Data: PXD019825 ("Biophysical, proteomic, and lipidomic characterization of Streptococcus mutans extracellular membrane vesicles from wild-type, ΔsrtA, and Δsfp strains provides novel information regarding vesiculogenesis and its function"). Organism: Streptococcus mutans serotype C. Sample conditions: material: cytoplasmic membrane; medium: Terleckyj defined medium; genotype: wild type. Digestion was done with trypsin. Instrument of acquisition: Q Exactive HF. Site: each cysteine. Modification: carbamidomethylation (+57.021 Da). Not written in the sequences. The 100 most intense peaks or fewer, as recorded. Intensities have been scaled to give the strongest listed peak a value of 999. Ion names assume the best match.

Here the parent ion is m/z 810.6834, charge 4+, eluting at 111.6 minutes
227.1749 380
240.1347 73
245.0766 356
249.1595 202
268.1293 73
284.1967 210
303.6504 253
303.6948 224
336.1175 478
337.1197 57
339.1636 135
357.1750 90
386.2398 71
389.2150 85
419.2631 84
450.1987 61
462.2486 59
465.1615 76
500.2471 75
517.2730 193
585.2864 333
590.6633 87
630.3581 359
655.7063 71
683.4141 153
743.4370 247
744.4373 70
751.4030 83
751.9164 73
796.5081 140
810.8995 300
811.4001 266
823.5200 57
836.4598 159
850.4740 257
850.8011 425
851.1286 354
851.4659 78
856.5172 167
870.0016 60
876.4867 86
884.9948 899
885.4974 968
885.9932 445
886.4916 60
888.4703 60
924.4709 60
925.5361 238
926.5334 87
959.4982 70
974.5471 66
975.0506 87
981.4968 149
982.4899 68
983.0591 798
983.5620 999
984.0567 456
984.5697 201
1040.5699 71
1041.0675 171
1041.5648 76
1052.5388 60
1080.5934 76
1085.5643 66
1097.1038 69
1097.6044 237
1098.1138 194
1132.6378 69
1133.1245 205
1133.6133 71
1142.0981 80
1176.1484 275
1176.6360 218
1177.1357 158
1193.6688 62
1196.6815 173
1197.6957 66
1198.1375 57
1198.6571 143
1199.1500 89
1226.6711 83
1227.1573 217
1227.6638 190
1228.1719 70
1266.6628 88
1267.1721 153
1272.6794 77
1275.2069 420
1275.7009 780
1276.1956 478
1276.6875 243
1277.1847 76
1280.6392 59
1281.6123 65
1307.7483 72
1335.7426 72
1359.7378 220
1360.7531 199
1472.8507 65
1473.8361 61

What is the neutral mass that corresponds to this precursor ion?
That works out to 3238.704 Da: (m/z − 1.00728) × 4.

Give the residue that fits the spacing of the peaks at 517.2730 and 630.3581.
The spacing comes out at 113.0851. That corresponds to leucine or isoleucine (L/I), residue mass 113.0841.

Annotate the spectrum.
- 227.1749: b(2)
- 284.1967: b(3)
- 336.1175: internal GYD
- 337.1197: internal GYD M+1
- 339.1636: internal QEV-H2O
- 357.1750: internal QEV
- 389.2150: y(3)
- 465.1615: internal GYDE
- 500.2471: y(4)-NH3
- 517.2730: y(4)
- 585.2864: internal PTSALD
- 630.3581: y(5)
- 655.7063: y(16)^3+
- 743.4370: y(6)
- 744.4373: y(6) M+1
- 850.4740: y(22)^3+
- 850.8011: y(22)^3+ M+1
- 851.1286: y(22)^3+ M+2
- 851.4659: y(22)^3+ M+3
- 856.5172: y(7)
- 870.0016: y(14)^2+
- 925.5361: y(15)-H2O^2+
- 974.5471: y(16)-NH3^2+
- 975.0506: y(16)-NH3^2+ M+1
- 983.0591: y(16)^2+
- 983.5620: y(16)^2+ M+1
- 984.0567: y(16)^2+ M+2
- 1040.5699: y(17)^2+
- 1041.0675: y(17)^2+ M+1
- 1041.5648: y(17)^2+ M+2
- 1097.1038: y(18)^2+
- 1132.6378: y(19)^2+
- 1176.1484: y(20)^2+
- 1226.6711: y(21)^2+
- 1266.6628: y(22)-NH3^2+
- 1267.1721: y(22)-NH3^2+ M+1
- 1275.2069: y(22)^2+
- 1275.7009: y(22)^2+ M+1
- 1276.1956: y(22)^2+ M+2
- 1276.6875: y(22)^2+ M+3

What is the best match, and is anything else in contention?
IIGYDEPTSALDPELRQEVEKLILQNQK
Confidence in the match: 99%

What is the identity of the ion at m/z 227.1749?
Assignment for m/z 227.1749: b(2), i.e. the first 2 residues (II), charge 1+.

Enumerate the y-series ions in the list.
y3, y4, y5, y6, y7, y14, y16, y17, y18, y19, y20, y21 and y22.

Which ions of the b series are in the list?
b2 and b3.

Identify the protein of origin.
Amino acid ABC transporter ATP-binding protein (IGS65_002405, A0AAX1K3Q5), residues 154 to 181.